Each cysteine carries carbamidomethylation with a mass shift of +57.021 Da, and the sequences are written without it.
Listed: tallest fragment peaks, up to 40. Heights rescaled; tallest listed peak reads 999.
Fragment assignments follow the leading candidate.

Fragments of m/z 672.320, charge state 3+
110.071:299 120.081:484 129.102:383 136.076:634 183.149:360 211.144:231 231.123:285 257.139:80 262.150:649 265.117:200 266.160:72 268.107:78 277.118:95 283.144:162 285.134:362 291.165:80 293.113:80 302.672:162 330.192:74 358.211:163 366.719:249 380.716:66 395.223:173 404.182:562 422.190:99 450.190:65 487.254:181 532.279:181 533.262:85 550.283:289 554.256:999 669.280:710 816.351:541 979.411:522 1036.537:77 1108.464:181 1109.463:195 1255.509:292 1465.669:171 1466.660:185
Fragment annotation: immonium H (110.071), immonium F (120.081), immonium Y (136.076), PL-28 internal (183.149), PL internal (211.144), HF-28 internal (257.139), y2 (262.150), EY-28 internal (265.117), b2 (266.160), FE internal (277.118), HF internal (285.134), EY internal (293.113), PLF internal (358.211), b6^2 (380.716), b3-18 (395.223), HFH internal (422.190), PLFE internal (487.254), b4-18 (532.279), b4-17 (533.262), b4 (550.283), y4 (554.256), y5 (669.280), y6 (816.351), y7 (979.411), b8 (1036.537), y8 (1108.464), y8+i (1109.463), y9 (1255.509), y11 (1465.669), y11+i (1466.660)
Proposed peptide: KHFHPLFEYFDYESR
Conf.: 99%
PTMs: none; Molecular formula: C97H127N23O25; Protein: Vacuolar protein sorting-associated protein 35 (VPS35, Q96QK1); Position in protein: 419-433; Organism: Homo sapiens

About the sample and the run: Taxon: Homo sapiens. Fragmentation type: HCD.